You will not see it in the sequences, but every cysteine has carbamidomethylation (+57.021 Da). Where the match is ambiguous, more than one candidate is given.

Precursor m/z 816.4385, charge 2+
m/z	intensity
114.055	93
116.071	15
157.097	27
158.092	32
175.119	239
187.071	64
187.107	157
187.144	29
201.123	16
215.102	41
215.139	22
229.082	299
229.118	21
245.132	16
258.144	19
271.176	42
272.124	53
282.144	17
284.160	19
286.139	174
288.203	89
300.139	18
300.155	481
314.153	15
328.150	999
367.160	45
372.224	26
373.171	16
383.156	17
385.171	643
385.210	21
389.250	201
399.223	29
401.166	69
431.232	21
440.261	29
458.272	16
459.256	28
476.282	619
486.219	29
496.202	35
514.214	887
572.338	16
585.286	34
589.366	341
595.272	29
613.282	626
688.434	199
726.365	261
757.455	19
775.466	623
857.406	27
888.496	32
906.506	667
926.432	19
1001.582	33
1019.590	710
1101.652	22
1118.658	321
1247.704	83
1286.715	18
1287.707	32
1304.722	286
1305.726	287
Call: [Acetyl]-ADVGEVLMSVLSTIR 0.99
Molecular formula: C70H122N18O24S
Theoretical neutral mass: 1630.8600 Da
Error: +1.5 ppm
Cleavages seen: 14 of 14
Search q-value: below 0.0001
Annotation:
114.055  b1
157.097  int VG
158.092  y1-NH3
175.119  y1
187.071  int GE
187.107  int SV
187.144  int TI-CO
201.123  int LS
215.102  int DV
215.139  int TI
229.082  b2
229.118  int EV
245.132  int LM
271.176  y2-NH3
272.124  int DVG
286.139  int VGE
288.203  y2
300.155  a3
328.150  b3
367.160  b4-H2O
372.224  y3-NH3
385.171  b4
385.210  int VGEV
389.250  y3
399.223  int GEVL
401.166  int DVGE
431.232  int VLMS
458.272  y4-H2O
459.256  y4-NH3
476.282  y4
486.219  a5
496.202  b5-H2O
514.214  b5
572.338  y5-NH3
585.286  a6
589.366  y5
595.272  b6-H2O
613.282  b6
688.434  y6
726.365  b7
757.455  y7-H2O
775.466  y7
857.406  b8
888.496  y8-H2O
906.506  y8
926.432  b9-H2O
1001.582  y9-H2O
1019.590  y9
1118.658  y10
1247.704  y11
1286.715  y12-H2O
1287.707  y12-NH3
1304.722  y12
1305.726  y12 iso1

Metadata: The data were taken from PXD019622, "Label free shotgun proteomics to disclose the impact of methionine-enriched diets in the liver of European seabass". The biological material was derived from Dicentrarchus labrax. Conditions of this sample: material: liver; time: 85 days of feeding. Proteolysis was carried out with trypsin. The instrument in this experiment was Q Exactive.